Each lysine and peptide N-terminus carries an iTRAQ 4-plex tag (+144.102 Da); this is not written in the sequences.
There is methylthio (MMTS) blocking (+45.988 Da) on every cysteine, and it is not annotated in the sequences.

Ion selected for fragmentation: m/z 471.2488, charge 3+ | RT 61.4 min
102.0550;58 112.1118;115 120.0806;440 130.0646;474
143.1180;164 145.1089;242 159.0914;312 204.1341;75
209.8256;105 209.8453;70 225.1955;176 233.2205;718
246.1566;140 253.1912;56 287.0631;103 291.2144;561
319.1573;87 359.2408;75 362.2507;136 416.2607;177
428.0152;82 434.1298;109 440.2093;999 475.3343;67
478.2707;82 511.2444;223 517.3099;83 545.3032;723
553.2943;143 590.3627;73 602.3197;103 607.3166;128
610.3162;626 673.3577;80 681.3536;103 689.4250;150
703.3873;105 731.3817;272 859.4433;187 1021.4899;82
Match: TLGEWAGLCK
ID confidence: 99%
Precursor mass error: +0.2 ppm; Matched intensity: 55%; Backbone bonds with an ion: 9 of 9; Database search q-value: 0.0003; Observed mass: 1410.725 Da
Peak identities:
102.06: immonium E
145.11: whole tag
159.09: immonium W
246.16: b1
291.21: y1
359.24: b2
416.26: b3
440.21: y2
517.31: a4
545.30: b4
553.29: y3
610.32: y4
681.35: y5
703.39: a5
731.38: b5
859.44: b7

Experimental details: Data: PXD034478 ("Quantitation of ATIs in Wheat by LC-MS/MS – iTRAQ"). The study's record names Triticum aestivum and Triticum turgidum subsp. durum. The sample: material: wholemeal flour (grain); extract: total extractable protein (50% 1-propanol, Tris-HCl, DTT), tryptic peptides; itraq mix: control cultivar (114, 116) and ATI-silenced line (115, 117). Proteins were proteolysed with trypsin. Instrument used: Q Exactive HF.